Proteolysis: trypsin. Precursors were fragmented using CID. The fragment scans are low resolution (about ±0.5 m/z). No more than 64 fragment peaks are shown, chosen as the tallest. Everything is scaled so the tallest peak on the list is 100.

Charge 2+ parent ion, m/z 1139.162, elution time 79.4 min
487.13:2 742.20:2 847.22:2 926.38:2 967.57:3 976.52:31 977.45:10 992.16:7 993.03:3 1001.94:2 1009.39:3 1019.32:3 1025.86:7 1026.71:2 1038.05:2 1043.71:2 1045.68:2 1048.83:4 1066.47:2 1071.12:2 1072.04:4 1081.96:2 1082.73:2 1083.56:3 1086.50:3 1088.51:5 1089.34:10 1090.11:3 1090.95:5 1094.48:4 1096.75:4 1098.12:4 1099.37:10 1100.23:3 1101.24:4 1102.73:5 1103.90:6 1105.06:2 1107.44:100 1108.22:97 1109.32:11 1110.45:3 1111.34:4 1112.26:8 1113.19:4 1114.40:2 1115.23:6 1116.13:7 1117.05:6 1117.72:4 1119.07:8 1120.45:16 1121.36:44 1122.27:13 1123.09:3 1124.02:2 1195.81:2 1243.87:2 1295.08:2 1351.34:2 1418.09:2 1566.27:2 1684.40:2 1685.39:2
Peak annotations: 976.52 -> y19^2+
Possible peptides:
1) ILVPAVTDQTQGQALAALQVLK: 90%
Mods: none; Molecular formula: C102H177N27O31; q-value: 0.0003; Measured neutral mass: 2276.309 Da; Stretches of unproven order: I1-V3, P4-K22